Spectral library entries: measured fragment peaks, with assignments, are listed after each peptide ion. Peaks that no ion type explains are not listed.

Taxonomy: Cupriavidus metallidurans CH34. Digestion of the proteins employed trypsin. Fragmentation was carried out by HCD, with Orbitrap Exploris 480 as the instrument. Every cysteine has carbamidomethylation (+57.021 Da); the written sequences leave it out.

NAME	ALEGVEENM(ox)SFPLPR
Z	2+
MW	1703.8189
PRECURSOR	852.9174
   Product m/z         height            ion
--------------------------------------------
       157.097              8    GV internal
       157.133            100             a2
       169.060              6 EG-H2O internal
       175.119             23             y1
       185.128             81             b2
       187.071             19    EG internal
       243.136              8    LE internal
       255.145             18         y2-NH3
       259.092              6    EE internal
       268.129              7 EGV-H2O internal
       272.171             79             y2
       286.138             16   EGV internal
       300.154             11   LEG internal
       314.172             12             b3
       371.187             18             b4
       385.254              9             y3
       465.278              7         y4-NH3
       482.308             98             y4
       629.376             27             y5
       716.408             32             y6
       799.447             16       y7-CH4SO
       863.444             13             y7
       913.490             32       y8-CH4SO
       977.486             24             y8
      1042.529             40       y9-CH4SO
      1106.524             30             y9
      1171.572             93      y10-CH4SO
      1217.553              6        y10-H2O
      1235.567             51            y10
      1327.660             37      y12-CH4SO
      1391.662             23            y12
      1520.719             10            y13
Estimated probability: 99%